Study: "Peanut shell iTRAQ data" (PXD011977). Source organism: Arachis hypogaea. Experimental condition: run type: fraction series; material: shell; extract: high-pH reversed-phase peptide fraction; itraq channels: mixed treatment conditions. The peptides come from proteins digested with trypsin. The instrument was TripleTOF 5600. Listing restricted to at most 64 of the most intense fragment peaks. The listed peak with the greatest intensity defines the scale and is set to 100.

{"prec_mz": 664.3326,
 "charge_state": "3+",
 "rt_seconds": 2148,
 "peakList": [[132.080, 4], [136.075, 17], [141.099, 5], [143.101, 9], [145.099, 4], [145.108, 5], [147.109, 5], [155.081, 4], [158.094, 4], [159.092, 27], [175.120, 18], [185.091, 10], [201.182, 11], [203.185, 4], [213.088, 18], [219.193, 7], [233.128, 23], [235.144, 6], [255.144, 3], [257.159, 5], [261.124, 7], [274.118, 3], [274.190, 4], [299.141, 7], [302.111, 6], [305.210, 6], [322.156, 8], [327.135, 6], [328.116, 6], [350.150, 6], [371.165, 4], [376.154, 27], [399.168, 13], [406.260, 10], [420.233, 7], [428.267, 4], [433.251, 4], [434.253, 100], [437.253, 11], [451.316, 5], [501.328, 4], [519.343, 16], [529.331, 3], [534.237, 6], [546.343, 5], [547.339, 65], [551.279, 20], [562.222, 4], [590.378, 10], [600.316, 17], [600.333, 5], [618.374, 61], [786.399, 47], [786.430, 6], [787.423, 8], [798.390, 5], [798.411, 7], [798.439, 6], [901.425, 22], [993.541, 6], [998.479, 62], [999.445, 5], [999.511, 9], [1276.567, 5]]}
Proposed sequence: (itraq8)-ELAPYDPDWYYVR
Estimated confidence: 99%
Close rivals: none
Modified residues: an iTRAQ 8-plex tag on the N-terminus | Molecular formula: C88[13C]7H131N20[15N]O26 | Precursor error: -1.0 ppm | Intensity explained: 76% | Source protein: 40S ribosomal protein (Ahy_A10g047548, A0A444X8I3) | Protein's organism: Arachis hypogaea | Neutral mass: 1989.976 Da | Residues the ladder does not order: Y5-D6
Assigned peaks:
mz,ion
175.120,y_1
274.190,y_2
437.253,y_3
600.316,y_4
786.399,y_5
901.425,y_6
998.479,y_7
1276.567,y_9
434.253,b_1
547.339,b_2
618.374,b_3
158.094,y_1-NH3
257.159,y_2-NH3
529.331,b_2-H2O
406.260,a_1
519.343,a_2
590.378,a_3
185.091,DP-CO internal
213.088,DP internal
233.128,PY-CO internal
261.124,PY internal
299.141,YY-CO internal
322.156,WY-CO internal
327.135,YY internal
328.116,DPD internal
350.150,WY internal
376.154,PYD internal
399.168,PDW internal
136.075,imm(Y)
159.092,imm(W)